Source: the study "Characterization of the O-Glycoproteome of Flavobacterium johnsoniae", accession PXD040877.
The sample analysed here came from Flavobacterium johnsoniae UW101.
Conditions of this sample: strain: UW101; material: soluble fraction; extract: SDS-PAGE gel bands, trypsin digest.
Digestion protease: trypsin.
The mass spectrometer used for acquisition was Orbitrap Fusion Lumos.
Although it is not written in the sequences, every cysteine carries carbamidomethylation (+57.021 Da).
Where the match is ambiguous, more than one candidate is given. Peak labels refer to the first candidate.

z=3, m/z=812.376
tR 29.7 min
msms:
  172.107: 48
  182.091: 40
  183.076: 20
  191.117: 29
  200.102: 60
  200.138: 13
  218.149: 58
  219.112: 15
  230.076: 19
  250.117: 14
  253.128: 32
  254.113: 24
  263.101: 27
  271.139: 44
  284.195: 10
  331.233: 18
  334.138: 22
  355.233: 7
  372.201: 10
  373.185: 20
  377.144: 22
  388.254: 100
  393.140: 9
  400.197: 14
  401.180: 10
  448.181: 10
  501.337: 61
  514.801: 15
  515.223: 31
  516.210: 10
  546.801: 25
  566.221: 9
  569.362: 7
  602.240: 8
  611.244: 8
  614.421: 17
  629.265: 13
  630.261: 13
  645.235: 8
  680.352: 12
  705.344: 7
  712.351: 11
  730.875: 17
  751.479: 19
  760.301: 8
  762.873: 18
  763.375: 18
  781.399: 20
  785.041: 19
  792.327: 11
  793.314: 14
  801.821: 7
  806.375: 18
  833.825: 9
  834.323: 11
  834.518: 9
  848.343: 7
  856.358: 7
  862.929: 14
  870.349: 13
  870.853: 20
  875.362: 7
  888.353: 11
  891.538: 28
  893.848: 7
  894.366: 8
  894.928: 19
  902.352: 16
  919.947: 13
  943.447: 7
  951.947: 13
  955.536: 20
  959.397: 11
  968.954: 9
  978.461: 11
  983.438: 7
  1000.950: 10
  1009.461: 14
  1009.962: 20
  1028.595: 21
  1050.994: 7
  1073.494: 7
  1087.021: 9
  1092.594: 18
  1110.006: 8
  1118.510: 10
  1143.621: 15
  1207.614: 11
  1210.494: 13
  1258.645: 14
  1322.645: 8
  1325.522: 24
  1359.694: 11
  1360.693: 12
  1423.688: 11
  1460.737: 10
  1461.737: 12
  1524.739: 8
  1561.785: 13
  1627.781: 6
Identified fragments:
218.149 y2+ +AK
331.233 y3+ +L
388.254 y4+ +G
501.337 y5+ +I
614.421 y6+ +I
751.479 y7+ +H
955.536 y9+ +GM(ox)
1092.594 y10+ +H
546.801 y10++
1207.614 y11+ +D
1322.645 y12+ +D
1423.688 y13+ +T
712.351 y13++
1524.739 y14+ +T
762.873 y14++
894.928 y16++ +YT
951.947 y17++ +N
1009.461 y18++ +D
1118.510 y20++ +AF
200.102 b2+ +QA
271.139 b3+ +A
200.138 y2-H2O+
834.518 y8-CH4SO+
891.538 y9-CH4SO+
1028.595 y10-CH4SO+
514.801 y10-CH4SO++
1143.621 y11-CH4SO+
1258.645 y12-CH4SO+
1359.694 y13-CH4SO+
680.352 y13-CH4SO++
1460.737 y14-CH4SO+
730.875 y14-CH4SO++
1561.785 y15-CH4SO+
862.929 y16-CH4SO++
919.947 y17-CH4SO++
1000.950 y18-NH3++
1110.006 y20-NH3++
182.091 b2-H2O+
183.076 b2-NH3+
253.128 b3-H2O+
254.113 b3-NH3+
400.197 b4-H2O+
401.180 b4-NH3+
515.223 b5-H2O+
516.210 b5-NH3+
629.265 b6-H2O+
792.327 b7-H2O+
793.314 b7-NH3+
894.366 b8-NH3+
1210.494 b11-H2O+
1325.522 b12-H2O+
760.301 b14-H2O++
833.825 b15-H2O++
902.352 b16-H2O++
172.107 a2+
806.375 precursor-H2O+++
191.117 internal AF-CO
219.112 internal AF
230.076 internal DN
263.101 internal FD
284.195 internal IIG
334.138 internal AFD
355.233 internal IGLA
377.144 internal FDN
393.140 internal DNY
448.181 internal AFDN
763.375 y14++ isotope
834.323 b15-H2O++ isotope
1009.962 y18++ isotope
1360.693 y13-CH4SO+ isotope
1461.737 y14-CH4SO+ isotope
Putative peptide: QAAFDNYTTTDDHGM(ox)HIIGLAK
Assignment confidence: confident
Formula: C105H159N29O36S | Theoretical neutral mass: 2434.1223 Da | Explained intensity: 83% | Bonds covered: 17 of 21 | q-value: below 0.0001 | Species: Flavobacterium johnsoniae | Neutral mass: 2434.106 Da | Residues the ladder does not order: Q1-A2, Y7-T8, G14-M15, A21-K22